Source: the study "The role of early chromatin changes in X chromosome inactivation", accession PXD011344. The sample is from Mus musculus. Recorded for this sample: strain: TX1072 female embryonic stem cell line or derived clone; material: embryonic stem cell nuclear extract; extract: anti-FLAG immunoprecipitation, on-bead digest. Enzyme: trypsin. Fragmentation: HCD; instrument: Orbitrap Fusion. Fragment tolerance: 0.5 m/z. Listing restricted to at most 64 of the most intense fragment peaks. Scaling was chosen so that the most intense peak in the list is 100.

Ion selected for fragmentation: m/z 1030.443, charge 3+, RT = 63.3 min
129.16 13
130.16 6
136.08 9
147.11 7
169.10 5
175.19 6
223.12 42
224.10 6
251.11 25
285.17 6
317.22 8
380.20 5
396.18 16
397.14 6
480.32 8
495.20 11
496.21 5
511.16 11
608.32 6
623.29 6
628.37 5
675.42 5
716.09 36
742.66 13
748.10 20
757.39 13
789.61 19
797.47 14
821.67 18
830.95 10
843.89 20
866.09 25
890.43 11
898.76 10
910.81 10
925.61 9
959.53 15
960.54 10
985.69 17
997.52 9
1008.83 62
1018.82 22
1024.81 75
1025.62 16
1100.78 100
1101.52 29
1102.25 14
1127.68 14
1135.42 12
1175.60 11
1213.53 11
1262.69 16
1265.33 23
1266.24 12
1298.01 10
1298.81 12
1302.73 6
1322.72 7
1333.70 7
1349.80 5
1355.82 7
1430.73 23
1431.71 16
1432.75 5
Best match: SYEDPYC[Dioxidation]DDRVHFPASTDYSTQYGLK
Probability: 0.85
Modifications: dioxidation on C7
Monoisotopic mass: 3088.3033 Da
Explained intensity: 61%
Cleavages seen: 16 of 25
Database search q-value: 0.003
Taxon: Mus musculus
Order not fixed by the main ion series: S1-Y2, P5-C7, R10-H12, Y19-T21, G24-L25
Marked peaks: y1-H2O (129.16), Y immonium (136.08), y1 (147.11), a2 (223.12), b2 (251.11), y3 (317.22), b3 (380.20), y4 (480.32), b4 (495.20), b4 isotope (496.21), y5 (608.32), y13++ (716.09), y14++ (789.61), y22+++ (866.09), b7 (890.43), y8 (959.53), y8 isotope (960.54), y17++ (985.69), b17++ (1008.83), parent-H2O+++ (1024.81), y19++ (1100.78), b9-H2O (1102.25), y10 (1175.60), y11 (1262.69), y22++ (1298.01), y12 (1333.70), y23++ (1355.82), y13 (1430.73), y13 isotope (1431.71)